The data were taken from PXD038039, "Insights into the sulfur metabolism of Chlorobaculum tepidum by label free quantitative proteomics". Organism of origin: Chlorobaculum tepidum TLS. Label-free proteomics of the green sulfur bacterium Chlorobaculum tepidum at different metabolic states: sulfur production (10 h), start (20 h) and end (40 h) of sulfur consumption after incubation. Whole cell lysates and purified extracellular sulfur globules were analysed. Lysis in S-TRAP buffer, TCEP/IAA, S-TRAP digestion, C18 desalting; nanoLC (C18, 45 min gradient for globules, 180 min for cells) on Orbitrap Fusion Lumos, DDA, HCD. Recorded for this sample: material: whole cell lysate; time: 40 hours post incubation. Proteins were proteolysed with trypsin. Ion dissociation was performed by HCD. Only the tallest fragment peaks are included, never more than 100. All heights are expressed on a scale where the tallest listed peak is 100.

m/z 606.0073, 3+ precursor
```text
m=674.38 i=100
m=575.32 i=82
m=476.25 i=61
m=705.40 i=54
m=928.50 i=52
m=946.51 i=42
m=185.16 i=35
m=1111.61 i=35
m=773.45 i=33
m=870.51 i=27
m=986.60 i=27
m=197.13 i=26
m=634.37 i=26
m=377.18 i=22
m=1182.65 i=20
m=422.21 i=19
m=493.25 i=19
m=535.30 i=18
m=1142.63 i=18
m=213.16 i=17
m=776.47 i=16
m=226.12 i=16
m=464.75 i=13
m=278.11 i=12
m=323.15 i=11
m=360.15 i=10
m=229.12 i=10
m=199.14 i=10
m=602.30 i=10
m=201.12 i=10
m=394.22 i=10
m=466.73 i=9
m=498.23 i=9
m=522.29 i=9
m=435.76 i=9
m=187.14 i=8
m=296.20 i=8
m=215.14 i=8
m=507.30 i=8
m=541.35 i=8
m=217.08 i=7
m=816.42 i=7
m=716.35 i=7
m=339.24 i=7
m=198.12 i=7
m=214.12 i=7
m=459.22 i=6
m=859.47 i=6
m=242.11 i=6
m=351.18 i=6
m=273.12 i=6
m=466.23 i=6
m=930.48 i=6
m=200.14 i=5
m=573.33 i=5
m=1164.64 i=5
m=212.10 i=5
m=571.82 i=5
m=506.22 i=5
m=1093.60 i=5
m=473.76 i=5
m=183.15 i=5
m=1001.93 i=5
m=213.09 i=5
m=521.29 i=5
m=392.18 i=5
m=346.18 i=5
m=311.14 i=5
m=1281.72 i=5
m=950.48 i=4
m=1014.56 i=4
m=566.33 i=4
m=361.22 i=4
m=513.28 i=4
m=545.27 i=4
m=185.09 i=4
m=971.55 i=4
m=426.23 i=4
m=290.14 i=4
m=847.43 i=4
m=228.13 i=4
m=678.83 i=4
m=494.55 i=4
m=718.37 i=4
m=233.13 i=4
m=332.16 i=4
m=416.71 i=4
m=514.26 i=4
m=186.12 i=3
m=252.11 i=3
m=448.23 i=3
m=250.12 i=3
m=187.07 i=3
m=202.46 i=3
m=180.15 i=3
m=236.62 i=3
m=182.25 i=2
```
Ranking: {"VLAGGHVAPGSPVVVVSDR": "very high, 99%"}
Mods: none; Precursor error: -0.1 ppm; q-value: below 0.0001; Protein: MOSC domain-containing protein (CT1334, Q8KCS9); Location: 129-147; Taxon: Chlorobaculum tepidum; Neutral mass: 1815.000 Da; Order not shown by the fragments: V1-L2, A3-H6, D18-R19
Labelled peaks: 185.09 = internal-SP, 185.16 = a2, 197.13 = internal-PV, 199.14 = internal-VV, 213.16 = b2, 226.12 = internal-APG, 242.11 = internal-PGS, 252.11 = internal-GGH, 273.12 = y2-NH3, 290.14 = y2, 296.20 = internal-PVV, 323.15 = internal-AGGH, 351.18 = internal-GGHV, 360.15 = y3-NH3, 377.18 = y3, 435.76 = y8^2+, 459.22 = y4-NH3, 464.75 = b11-H2O^2+, 473.76 = b11^2+, 476.25 = y4, 507.30 = a6, 513.28 = b12-H2O^2+, 522.29 = b12^2+, 535.30 = b6, 571.82 = b13^2+, 575.32 = y5, 634.37 = b7, 674.38 = y6, 705.40 = b8, 773.45 = y7, 859.47 = b10, 870.51 = y8, 928.50 = b11-H2O, 946.51 = b11, 1014.56 = y10, 1093.60 = y11-H2O, 1111.61 = y11, 1142.63 = b13, 1164.64 = y12-H2O, 1182.65 = y12, 1281.72 = y13